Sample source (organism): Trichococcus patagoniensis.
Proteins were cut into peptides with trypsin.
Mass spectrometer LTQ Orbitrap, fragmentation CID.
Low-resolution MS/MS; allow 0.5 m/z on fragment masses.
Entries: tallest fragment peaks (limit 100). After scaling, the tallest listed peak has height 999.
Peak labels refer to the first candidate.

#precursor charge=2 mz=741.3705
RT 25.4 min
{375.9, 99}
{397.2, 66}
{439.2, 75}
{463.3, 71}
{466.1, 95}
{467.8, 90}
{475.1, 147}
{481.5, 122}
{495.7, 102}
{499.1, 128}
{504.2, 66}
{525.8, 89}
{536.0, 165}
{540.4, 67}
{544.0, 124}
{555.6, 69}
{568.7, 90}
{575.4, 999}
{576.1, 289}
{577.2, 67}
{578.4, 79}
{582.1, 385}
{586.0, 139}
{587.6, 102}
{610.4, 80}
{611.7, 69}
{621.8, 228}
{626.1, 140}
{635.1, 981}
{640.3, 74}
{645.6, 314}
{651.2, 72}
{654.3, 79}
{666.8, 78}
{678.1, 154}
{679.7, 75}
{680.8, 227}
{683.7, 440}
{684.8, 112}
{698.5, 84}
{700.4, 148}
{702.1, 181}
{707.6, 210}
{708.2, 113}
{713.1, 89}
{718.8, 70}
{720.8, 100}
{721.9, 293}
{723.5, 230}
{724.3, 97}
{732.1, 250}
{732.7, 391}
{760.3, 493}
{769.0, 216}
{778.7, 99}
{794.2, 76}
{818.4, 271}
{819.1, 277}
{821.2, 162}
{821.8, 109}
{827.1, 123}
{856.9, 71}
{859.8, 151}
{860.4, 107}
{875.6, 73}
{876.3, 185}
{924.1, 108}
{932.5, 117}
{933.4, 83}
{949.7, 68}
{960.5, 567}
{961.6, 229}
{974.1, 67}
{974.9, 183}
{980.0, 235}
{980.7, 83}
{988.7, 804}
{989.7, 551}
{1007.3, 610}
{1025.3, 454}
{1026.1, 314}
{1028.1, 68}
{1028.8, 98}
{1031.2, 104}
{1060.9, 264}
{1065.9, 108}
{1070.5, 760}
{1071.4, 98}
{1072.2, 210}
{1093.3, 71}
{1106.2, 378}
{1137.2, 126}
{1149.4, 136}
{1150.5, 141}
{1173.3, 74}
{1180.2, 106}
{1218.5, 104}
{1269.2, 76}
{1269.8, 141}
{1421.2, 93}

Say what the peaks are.
635.1 y11^2
1007.3 y9
760.3 y7
1106.2 y10
819.1 b7-NH3
732.1 parent-H2O^2
475.1 b4
544.0 b5-H2O
375.9 b3
1269.2 y11
504.2 y9^2

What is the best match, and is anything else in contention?
IVYVSC(+57.02)NPATMAR
Match probability: 98%

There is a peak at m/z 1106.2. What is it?
Assignment for m/z 1106.2: y10, i.e. the last 10 residues (VSCNPATMAR), charge 1+.

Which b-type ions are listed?
b3 and b4.

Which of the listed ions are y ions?
y7, y9, y10 and y11.

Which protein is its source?
23S rRNA m(5)U-1939 methyltransferase (C8U37_10689, A0A2T5IMB5), residues 411 to 423.